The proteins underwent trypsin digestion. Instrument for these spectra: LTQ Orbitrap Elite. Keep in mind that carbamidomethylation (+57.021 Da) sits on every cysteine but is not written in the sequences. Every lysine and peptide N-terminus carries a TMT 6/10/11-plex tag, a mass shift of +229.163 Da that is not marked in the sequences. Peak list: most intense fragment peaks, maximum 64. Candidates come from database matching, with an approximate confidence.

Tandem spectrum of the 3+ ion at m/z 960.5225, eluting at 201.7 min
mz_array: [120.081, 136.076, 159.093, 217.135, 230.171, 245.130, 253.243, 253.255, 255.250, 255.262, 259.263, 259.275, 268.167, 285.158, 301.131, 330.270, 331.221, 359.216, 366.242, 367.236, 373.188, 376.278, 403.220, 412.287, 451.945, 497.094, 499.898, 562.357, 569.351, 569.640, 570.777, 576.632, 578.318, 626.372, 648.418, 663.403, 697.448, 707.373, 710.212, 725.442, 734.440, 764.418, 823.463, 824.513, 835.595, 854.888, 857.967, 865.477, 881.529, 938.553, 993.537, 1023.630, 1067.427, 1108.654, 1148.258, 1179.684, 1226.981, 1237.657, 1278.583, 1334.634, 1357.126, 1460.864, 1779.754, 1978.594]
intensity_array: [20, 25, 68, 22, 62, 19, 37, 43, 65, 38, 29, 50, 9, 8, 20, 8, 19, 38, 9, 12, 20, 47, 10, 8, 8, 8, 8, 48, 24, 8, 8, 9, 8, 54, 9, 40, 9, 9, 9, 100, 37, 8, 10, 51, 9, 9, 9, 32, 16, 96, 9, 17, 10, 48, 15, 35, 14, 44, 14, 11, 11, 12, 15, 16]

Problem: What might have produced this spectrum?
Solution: EPLGVVGGIGAWNYPFQMATWK, probability 99%

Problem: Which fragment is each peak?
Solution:
120.081	imm(F)
136.076	imm(Y)
159.093	imm(W)
217.135	int PF-CO
230.171	tag ion
245.130	int PF
268.167	int PLG
285.158	int GGIG
301.131	int WN
331.221	a1
359.216	b1
367.236	int PLGV
373.188	int PFQ
376.278	y1
562.357	y2
569.351	b3
626.372	b4
663.403	y3
697.448	a5
725.442	b5
734.440	y4
824.513	b6
865.477	y5
881.529	b7
938.553	b8
993.537	y6
1108.654	b10
1179.684	b11
1237.657	y8

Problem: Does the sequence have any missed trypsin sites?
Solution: No, none.

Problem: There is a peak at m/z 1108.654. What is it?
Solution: The signal at m/z 1108.654 corresponds to b10, namely the first 10 residues (EPLGVVGGIG), charge 1+.